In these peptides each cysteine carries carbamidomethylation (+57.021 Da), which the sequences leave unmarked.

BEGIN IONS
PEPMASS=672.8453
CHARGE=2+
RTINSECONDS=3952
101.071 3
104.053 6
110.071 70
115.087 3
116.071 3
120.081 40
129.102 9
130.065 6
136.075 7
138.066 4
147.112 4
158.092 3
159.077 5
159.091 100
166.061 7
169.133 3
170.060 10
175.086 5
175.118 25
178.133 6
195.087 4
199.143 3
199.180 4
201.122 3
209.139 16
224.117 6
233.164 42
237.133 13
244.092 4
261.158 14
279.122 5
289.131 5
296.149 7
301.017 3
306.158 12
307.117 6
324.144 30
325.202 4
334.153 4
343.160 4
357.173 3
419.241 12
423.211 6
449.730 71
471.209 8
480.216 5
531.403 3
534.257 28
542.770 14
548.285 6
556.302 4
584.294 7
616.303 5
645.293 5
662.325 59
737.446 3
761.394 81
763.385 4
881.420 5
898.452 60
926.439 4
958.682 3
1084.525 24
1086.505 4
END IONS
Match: LFWHVNEIMR
Confidence: firm
Mods: none
Monoisotopic mass: 1343.6809 Da
Bond coverage: 9 of 9
Measured neutral mass: 1343.676 Da
Residues the ladder does not order: none
Identified fragments:
m/z 104.053: immonium M
m/z 110.071: immonium H
m/z 120.081: immonium F
m/z 158.092: y1-NH3
m/z 159.091: immonium W
m/z 175.118: y1
m/z 209.139: internal-HV-CO
m/z 233.164: a2
m/z 237.133: internal-HV
m/z 244.092: internal-NE
m/z 261.158: b2
m/z 289.131: y2-NH3
m/z 296.149: internal-WH-CO
m/z 306.158: y2
m/z 324.144: internal-WH
m/z 334.153: internal-FW
m/z 343.160: internal-VNE
m/z 357.173: internal-NEI
m/z 419.241: y3
m/z 423.211: internal-WHV
m/z 449.730: y7 2+
m/z 471.209: internal-FWH
m/z 480.216: internal-HVNE
m/z 534.257: y8-NH3 2+
m/z 542.770: y8 2+
m/z 548.285: y4
m/z 556.302: a4
m/z 584.294: b4
m/z 616.303: y9 2+
m/z 645.293: y5-NH3
m/z 662.325: y5
m/z 761.394: y6
m/z 881.420: y7-NH3
m/z 898.452: y7
m/z 926.439: b7
m/z 1084.525: y8

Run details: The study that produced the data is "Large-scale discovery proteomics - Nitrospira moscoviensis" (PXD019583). Derived from Nitrospira moscoviensis. Experimental condition: run type: fraction series; strain: M-1; genome: NZ_CP011801.1; material: cells; medium: NOB mineral salts medium with nitrite; setting: membrane bioreactor, steady state; extract: soluble protein fraction, high pH reversed-phase fractionated; fraction: high pH fraction 8. The peptides come from proteins digested with trypsin. Spectra were acquired on Q Exactive.